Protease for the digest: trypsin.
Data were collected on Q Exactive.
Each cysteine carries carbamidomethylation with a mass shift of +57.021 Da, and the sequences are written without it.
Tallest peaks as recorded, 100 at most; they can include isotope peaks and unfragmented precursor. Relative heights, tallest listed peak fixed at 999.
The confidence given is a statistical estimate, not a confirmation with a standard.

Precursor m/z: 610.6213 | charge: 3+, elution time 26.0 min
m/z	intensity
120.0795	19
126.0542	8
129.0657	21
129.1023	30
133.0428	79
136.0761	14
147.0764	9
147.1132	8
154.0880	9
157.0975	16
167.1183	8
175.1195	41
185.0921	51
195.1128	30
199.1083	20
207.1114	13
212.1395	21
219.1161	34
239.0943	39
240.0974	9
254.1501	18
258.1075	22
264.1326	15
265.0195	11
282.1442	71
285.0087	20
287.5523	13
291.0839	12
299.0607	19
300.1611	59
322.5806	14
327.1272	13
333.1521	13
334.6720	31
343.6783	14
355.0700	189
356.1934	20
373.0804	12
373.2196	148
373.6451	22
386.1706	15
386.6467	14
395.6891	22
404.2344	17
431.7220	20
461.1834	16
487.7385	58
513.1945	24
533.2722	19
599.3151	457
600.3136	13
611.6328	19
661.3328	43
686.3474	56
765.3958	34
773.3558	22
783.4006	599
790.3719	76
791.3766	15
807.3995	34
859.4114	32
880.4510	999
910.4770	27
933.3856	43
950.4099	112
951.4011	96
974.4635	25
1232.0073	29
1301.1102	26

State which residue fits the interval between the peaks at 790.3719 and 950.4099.
A gap of 160.0380 fits cysteine (C) with carbamidomethylation, residue mass 160.0306.

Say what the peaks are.
880.4510 (y8) | 783.4006 (y7) | 599.3151 (y5) | 373.2196 (y3) | 950.4099 (b7) | 133.0428 (C(cam) immonium) | 790.3719 (b6) | 282.1442 (internal PPS) | 300.1611 (y5++) | 686.3474 (y6) | 185.0921 (internal PS) | 661.3328 (b5) | 933.3856 (b7-NH3) | 175.1195 (y1) | 765.3958 (y7-H2O) | 334.6720 (y6-H2O++) | 195.1128 (internal PP) | 773.3558 (b6-NH3) | 395.6891 (b6++) | 258.1075 (internal QE) | 431.7220 (y8-H2O++) | 199.1083 (internal PT) | 356.1934 (y3-NH3) | 533.2722 (b4) | 120.0795 (F immonium) | 404.2344 (b3) | 157.0975 (internal PS-CO) | 386.1706 (internal QEQ) | 264.1326 (internal PPS-H2O) | 791.3766 (b6 13C) | 343.6783 (y6++) | 600.3136 (y5 13C) | 240.0974 (internal QE-H2O) | 167.1183 (internal PP-CO)

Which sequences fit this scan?
KFQEQECPPSPEPTR, firm, 99%

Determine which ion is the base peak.
m/z 880.4510 represents y8, namely the last 8 residues (PPSPEPTR), charge 1+.

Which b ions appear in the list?
b3, b4, b5, b6 and b7.